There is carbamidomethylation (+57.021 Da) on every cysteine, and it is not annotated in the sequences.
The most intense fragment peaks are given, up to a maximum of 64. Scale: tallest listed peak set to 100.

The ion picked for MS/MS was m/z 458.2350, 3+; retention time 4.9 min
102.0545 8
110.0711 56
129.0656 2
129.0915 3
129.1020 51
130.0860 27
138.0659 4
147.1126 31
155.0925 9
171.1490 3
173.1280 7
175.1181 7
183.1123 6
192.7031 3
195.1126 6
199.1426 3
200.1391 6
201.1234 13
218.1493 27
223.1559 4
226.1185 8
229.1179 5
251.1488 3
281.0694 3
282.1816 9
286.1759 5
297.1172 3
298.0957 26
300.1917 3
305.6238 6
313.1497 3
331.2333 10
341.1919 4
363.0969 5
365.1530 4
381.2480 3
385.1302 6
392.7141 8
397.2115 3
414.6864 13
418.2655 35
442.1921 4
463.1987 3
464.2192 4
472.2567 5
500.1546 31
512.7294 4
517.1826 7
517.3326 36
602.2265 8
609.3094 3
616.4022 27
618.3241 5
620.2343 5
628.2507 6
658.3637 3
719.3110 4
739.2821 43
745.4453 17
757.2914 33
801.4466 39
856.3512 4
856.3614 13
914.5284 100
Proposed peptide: HCSDKEVVSLAK (confidence 0.99)
Modified residues: only the fixed ones; Molecular formula: C57H97N17O20S; Intensity explained: 65%; Bond coverage: 11 of 11; Residues whose order the peaks leave open: none
Matched peaks: 110.07 -> immonium H; 129.10 -> y1-H2O; 739.28 -> b6-H2O; 517.33 -> y5; 418.27 -> y4; 757.29 -> b6; 500.15 -> b4; 147.11 -> y1; 218.15 -> y2; 616.40 -> y6; 130.09 -> y1-NH3; 298.10 -> b2; 745.45 -> y7; 856.36 -> b7; 201.12 -> y2-NH3; 331.23 -> y3; 102.05 -> immonium E; 305.62 -> b5-H2O++; 200.14 -> y2-H2O; 628.25 -> b5; 385.13 -> b3; 229.12 -> internal EV; 618.32 -> y11++; 363.10 -> internal CSD; 286.18 -> internal VVS; 512.73 -> b9-H2O++; 171.15 -> internal VV-CO; 300.19 -> y6-NH3++; 199.14 -> internal VV; 609.31 -> y11-H2O++

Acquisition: Enzymatic digestion was performed using trypsin. The data come from Orbitrap Fusion Lumos.